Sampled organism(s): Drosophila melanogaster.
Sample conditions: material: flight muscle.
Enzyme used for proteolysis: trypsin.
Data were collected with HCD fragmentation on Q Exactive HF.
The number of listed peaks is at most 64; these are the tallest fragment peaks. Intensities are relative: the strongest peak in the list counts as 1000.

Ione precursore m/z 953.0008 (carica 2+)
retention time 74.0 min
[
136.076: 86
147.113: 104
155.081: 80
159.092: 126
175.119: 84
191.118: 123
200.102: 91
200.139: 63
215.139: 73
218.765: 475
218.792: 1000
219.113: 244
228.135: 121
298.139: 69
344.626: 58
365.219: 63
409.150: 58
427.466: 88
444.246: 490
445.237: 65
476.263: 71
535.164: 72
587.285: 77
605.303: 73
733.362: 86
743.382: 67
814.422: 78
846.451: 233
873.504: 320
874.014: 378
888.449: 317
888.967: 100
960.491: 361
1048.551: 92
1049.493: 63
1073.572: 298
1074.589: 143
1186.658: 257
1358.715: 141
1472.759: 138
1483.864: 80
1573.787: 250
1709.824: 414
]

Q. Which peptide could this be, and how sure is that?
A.
1. AFLTNGDLLNLQEGIMR 99%

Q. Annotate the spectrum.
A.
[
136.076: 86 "n/a"
147.113: 104 "n/a"
155.081: 80 "n/a"
159.092: 126 "n/a"
175.119: 84 "y1"
191.118: 123 "a2"
200.102: 91 "n/a"
200.139: 63 "n/a"
215.139: 73 "n/a"
218.765: 475 "n/a"
218.792: 1000 "n/a"
219.113: 244 "b2"
228.135: 121 "n/a"
298.139: 69 "n/a"
344.626: 58 "n/a"
365.219: 63 "n/a"
409.150: 58 "n/a"
427.466: 88 "n/a"
444.246: 490 "n/a"
445.237: 65 "n/a"
476.263: 71 "y4"
535.164: 72 "n/a"
587.285: 77 "b6-NH3"
605.303: 73 "y5"
733.362: 86 "y6"
743.382: 67 "n/a"
814.422: 78 "b8-H2O"
846.451: 233 "y7"
873.504: 320 "n/a"
874.014: 378 "n/a"
888.449: 317 "n/a"
888.967: 100 "n/a"
960.491: 361 "y8"
1048.551: 92 "n/a"
1049.493: 63 "n/a"
1073.572: 298 "y9"
1074.589: 143 "n/a"
1186.658: 257 "y10"
1358.715: 141 "y12"
1472.759: 138 "y13"
1483.864: 80 "n/a"
1573.787: 250 "y14"
1709.824: 414 "n/a"
]

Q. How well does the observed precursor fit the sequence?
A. Expected m/z 952.9986; deviation +2.3 ppm.

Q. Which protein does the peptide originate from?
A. RE07815p (Ugt317A1, Q9W228), residues 368 to 384.

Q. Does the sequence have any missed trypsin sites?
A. Zero.

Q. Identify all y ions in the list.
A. y1, y4, y5, y6, y7, y8, y9, y10, y12, y13 and y14.